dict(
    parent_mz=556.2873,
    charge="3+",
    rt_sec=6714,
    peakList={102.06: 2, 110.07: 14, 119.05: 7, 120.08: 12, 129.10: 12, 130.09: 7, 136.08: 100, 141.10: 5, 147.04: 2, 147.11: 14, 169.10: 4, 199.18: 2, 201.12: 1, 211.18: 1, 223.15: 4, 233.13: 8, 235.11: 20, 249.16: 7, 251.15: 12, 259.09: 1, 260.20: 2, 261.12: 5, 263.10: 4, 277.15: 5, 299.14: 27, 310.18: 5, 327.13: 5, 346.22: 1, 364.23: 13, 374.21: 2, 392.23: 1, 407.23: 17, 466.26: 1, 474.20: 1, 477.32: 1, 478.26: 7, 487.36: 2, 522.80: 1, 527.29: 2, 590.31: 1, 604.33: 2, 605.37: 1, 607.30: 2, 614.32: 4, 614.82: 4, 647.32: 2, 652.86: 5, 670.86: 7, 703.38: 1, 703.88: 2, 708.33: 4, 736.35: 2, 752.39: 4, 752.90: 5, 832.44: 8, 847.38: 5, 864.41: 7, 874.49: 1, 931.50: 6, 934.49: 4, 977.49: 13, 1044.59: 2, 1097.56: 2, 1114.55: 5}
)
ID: YYLIHLQEEAPYK
Est. probability: 0.99
Modified residues: none
Molecular formula: C80H115N17O22
Share of listed intensity explained: 79%
Bonds covered: 12 of 12
From protein: Oligoendopeptidase F (NAMH_0499, B9L8F9)
Residues: 121-133
Residues the ladder does not order: none
Fragment matches:
y1+ +K	147.11
y2+ +Y	310.18
y3+ +P	407.23
y4+ +A	478.26
y5+ +E	607.30
y6+ +E	736.35
y7+ +Q	864.41
y8+ +L	977.49
y9+ +H	1114.55
y10++ +I	614.32
y11++ +L	670.86
y12++ +Y	752.39
b2+ +YY	327.13
b7+	931.50
b7++	466.26
y1-H2O+	129.10
y1-NH3+	130.09
y7-NH3+	847.38
a2+	299.14
internal AP-CO	141.10
internal AP	169.10
internal IH-CO	223.15
internal PY-CO	233.13
internal YL-CO	249.16
internal IH	251.15
internal EE	259.09
internal PY	261.12
internal YL	277.15
internal LIH	364.23
internal LIHL	477.32
internal YLIH	527.29
imm E	102.06
imm H	110.07
imm Y	136.08
y10++ isotope	614.82
y12++ isotope	752.90

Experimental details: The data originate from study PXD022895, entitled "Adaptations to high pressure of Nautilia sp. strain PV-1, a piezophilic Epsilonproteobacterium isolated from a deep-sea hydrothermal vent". Material from Nautilia sp. PV-1 was analysed. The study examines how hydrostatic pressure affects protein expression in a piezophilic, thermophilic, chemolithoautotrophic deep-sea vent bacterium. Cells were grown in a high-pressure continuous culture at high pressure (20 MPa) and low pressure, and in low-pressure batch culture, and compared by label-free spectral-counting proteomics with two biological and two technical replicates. Cleavage enzyme: trypsin. Recorded on Q Exactive HF.